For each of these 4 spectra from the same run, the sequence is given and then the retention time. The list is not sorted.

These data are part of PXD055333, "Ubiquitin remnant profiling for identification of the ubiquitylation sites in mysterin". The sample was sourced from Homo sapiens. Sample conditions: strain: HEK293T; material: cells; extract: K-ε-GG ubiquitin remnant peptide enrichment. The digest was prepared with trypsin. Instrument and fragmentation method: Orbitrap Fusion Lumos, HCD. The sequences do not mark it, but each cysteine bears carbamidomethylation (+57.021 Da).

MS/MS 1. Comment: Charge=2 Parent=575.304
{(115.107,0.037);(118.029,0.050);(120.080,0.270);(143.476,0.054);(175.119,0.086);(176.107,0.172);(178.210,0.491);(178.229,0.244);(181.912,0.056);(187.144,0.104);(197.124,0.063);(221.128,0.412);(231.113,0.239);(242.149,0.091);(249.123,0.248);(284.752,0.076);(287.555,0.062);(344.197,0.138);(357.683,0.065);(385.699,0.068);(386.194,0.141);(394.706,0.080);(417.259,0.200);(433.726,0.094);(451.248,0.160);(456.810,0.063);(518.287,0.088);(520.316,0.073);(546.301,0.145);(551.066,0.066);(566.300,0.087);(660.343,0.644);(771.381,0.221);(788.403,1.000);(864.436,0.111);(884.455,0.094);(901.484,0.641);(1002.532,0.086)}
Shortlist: {"FTIQNEK[+114.0429]R": "99%"}
Interpreted peaks:
mz,ion
175.12,y1 +R
417.26,y2 +K[+114.0429]
546.30,y3 +E
660.34,y4 +N
788.40,y5 +Q
394.71,y5++
901.48,y6 +I
451.25,y6++
1002.53,y7 +T
249.12,b2 +FT
771.38,y5-NH3
385.70,y5-H2O++
386.19,y5-NH3++
884.46,y6-NH3
231.11,b2-H2O
344.20,b3-H2O
221.13,a2
566.30,precursor-H2O++
242.15,IQ internal
120.08,imm(F)
RT: 38.8 min

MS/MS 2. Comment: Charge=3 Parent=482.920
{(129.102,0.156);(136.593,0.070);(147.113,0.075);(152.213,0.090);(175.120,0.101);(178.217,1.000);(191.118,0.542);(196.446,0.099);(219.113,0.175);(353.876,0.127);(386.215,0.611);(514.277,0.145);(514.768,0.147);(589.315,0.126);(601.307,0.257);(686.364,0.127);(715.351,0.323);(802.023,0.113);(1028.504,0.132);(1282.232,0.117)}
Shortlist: {"AFSLAK[+114.0429]NSQPNR": "99%"}
Interpreted peaks:
mz,ion
175.12,y1 +R
386.22,y3 +PN
514.28,y4 +Q
601.31,y5 +S
715.35,y6 +N
514.77,y8++ +AK[+114.0429]
219.11,b2 +AF
191.12,a2
RT: 42.7 min

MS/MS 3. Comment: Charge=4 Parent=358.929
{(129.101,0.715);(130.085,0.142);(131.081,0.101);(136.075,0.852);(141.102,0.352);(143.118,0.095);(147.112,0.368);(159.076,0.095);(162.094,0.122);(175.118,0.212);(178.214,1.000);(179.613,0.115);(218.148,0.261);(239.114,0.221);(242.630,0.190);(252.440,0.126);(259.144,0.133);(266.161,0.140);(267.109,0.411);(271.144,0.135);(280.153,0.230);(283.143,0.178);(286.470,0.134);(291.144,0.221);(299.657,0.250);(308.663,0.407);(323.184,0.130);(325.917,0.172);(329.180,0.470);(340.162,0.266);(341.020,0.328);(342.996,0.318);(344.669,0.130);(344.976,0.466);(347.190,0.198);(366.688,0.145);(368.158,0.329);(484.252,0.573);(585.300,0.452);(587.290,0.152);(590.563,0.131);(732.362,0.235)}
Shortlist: {"HK[+114.0429]GTYFTHEAK": "99%"}
Interpreted peaks:
mz,ion
147.11,y1 +K
218.15,y2 +A
347.19,y3 +E
484.25,y4 +H
242.63,y4++
585.30,y5 +T
732.36,y6 +F
366.69,y6++
129.10,y1-H2O
130.09,y1-NH3
329.18,y3-H2O
368.16,THE internal
136.08,imm(Y)
RT: 31.5 min

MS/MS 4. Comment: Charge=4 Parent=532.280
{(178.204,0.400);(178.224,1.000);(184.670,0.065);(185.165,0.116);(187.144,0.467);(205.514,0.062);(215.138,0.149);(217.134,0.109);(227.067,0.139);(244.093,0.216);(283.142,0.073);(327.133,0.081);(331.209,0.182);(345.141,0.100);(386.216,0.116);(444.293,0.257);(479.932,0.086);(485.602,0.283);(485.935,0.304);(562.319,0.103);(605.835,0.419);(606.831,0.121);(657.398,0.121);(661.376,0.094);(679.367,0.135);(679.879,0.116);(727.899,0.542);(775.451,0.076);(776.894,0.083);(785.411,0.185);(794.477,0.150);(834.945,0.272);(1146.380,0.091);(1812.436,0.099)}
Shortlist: {"DQTIVDPFSSK[+114.0429]HNVIVGR": "99%"}
Interpreted peaks:
mz,ion
331.21,y3 +VGR
444.29,y4 +I
657.40,y6 +NV
562.32,y9++ +SK[+114.0429]H
605.84,y10++ +S
679.37,y11++ +F
727.90,y12++ +P
485.60,y12+++
785.41,y13++ +D
834.95,y14++ +V
244.09,b2 +DQ
345.14,b3 +T
776.89,y13-NH3++
227.07,b2-NH3
327.13,b3-H2O
187.14,TI-CO internal
215.14,TI internal
485.94,y12+++ 13C
RT: 67.2 min